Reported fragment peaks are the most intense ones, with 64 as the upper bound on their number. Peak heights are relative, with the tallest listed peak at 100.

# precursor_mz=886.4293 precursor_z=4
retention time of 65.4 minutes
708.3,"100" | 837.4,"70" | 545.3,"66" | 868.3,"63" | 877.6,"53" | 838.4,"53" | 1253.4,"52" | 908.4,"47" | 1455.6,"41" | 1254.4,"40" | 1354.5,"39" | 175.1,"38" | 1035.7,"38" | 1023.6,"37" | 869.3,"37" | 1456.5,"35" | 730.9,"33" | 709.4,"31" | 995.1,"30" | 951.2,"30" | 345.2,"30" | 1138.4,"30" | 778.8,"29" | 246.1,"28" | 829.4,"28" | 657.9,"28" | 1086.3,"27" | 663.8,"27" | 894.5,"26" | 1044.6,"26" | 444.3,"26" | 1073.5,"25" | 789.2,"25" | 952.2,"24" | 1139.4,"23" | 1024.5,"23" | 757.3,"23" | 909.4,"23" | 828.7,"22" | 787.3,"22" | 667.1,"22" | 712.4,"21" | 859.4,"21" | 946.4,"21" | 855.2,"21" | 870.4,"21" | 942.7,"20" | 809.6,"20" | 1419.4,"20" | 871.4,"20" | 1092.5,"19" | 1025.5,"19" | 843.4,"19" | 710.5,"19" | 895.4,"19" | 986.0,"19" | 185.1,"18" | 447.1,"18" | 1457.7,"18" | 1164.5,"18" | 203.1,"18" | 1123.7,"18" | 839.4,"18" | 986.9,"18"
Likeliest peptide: KYTFESDKGLYQLTINSVTTDDDAEYTVVAR [0.90]
Mods: none
Formula: C156H240N38O56
Monoisotopic mass: 3541.7100 Da
Precursor error: -6.2 ppm
Explained intensity: 55%
Backbone bonds with an ion: 19 of 30
Protein: Titin (TTN, Q8WZ42)
Protein positions: 32665-32695
Organism: Homo sapiens
Order taken from the database: K1-Y11, T14-I15
What each peak is:
- 175.1: y1
- 246.1: y2
- 345.2: y3
- 444.3: y4
- 545.3: y5
- 663.8: b17 3+
- 667.1: b11 2+
- 708.3: y6
- 709.4: y6 isotope
- 730.9: b12 2+
- 787.3: b13 2+
- 837.4: y7
- 894.5: b15 2+
- 908.4: y8
- 909.4: y8 isotope
- 951.2: b16 2+
- 995.1: b17 2+
- 1023.6: y9
- 1024.5: y9 isotope
- 1035.7: b18-H2O 2+
- 1044.6: b18 2+
- 1123.7: b30 3+
- 1138.4: y10
- 1139.4: y10 isotope
- 1253.4: y11
- 1254.4: y11 isotope
- 1354.5: y12
- 1455.6: y13
- 1456.5: y13 isotope

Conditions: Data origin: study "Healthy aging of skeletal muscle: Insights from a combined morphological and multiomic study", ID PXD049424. Material from Homo sapiens was analysed. Protein cleavage by trypsin. Mass spectrometer: Orbitrap Fusion Lumos. Fragmentation method: HCD. The fragment scans are low resolution (about ±0.5 m/z).